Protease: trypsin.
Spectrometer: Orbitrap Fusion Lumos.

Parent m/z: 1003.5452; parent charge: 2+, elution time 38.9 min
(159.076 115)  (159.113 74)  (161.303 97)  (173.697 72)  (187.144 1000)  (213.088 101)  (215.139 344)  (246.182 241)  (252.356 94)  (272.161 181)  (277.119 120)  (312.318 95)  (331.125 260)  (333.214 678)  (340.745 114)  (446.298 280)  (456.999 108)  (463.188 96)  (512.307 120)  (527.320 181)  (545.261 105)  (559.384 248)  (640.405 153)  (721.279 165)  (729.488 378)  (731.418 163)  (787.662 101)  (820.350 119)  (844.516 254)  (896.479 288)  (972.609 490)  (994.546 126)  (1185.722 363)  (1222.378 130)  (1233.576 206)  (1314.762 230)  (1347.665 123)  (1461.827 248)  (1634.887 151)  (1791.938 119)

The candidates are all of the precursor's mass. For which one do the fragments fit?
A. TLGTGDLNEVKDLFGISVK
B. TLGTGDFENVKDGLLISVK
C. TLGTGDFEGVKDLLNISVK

B, namely TLGTGDFENVKDGLLISVK. A count of matched b and y ions gives 10 for A, 16 for B and 12 for C.

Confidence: 99%
Identified fragments: {"187.144": "a(2)+", "333.214": "y(3)+", "972.609": "y(9)+", "729.488": "y(7)+", "1185.722": "y(11)+", "215.139": "b(2)+", "896.479": "y(17)++", "446.298": "y(4)+", "331.125": "GTGD internal", "844.516": "y(8)+", "1461.827": "y(13)+", "559.384": "y(5)+", "246.182": "y(2)+", "1314.762": "y(12)+", "272.161": "b(3)+", "731.418": "y(13)++", "994.546": "parent-H2O++", "277.119": "FE internal", "1791.938": "y(17)+", "159.076": "GT internal", "545.261": "b(6)+"}